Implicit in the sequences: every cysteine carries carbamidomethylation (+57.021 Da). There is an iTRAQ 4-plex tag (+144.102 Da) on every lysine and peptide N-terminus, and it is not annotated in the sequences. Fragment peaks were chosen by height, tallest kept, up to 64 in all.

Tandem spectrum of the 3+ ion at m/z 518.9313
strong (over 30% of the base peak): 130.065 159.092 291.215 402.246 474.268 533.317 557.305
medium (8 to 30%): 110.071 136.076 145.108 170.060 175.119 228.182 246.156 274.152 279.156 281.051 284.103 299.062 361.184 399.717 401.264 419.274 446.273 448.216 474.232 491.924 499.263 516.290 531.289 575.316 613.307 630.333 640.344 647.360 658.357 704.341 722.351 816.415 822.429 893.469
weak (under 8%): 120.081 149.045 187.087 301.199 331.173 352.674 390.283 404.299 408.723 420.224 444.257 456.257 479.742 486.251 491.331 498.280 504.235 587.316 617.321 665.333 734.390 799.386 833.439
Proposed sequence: ESLTM[Oxidation]WNNQK
Reliability: very strong, 99%
PTMs: oxidation on M5
Formula: C61[13C]6H107N17[15N]2O21S
Calculated mass: 1553.7752 Da
Error: -2.0 ppm
Explained intensity: 62%
Backbone bonds with an ion: 9 of 9
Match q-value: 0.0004
Residues the ladder does not order: none
Fragment matches: {"b4-H2O": 557.305, "immonium W": 159.092, "y1": 291.215, "b3": 474.268, "y2-NH3": 402.246, "y3": 533.317, "b4": 575.316, "b2": 361.184, "intact tag": 145.108, "a3": 446.273, "y4-NH3": 630.333, "b5": 722.351, "y4": 647.360, "b5-H2O": 704.341, "y2": 419.274, "y3-NH3": 516.290, "b1": 274.152, "y2-H2O": 401.264, "y5-NH3": 816.415, "b5-CH4SO": 658.357, "a1": 246.156, "b3-H2O": 456.257, "y5": 833.439}

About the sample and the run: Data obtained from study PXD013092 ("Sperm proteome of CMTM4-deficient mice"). The sample was obtained from Mus musculus. Experimental condition: material: sperm; itraq mix: Cmtm4 knockout and wild type. Digestion: trypsin. The instrument was Q Exactive.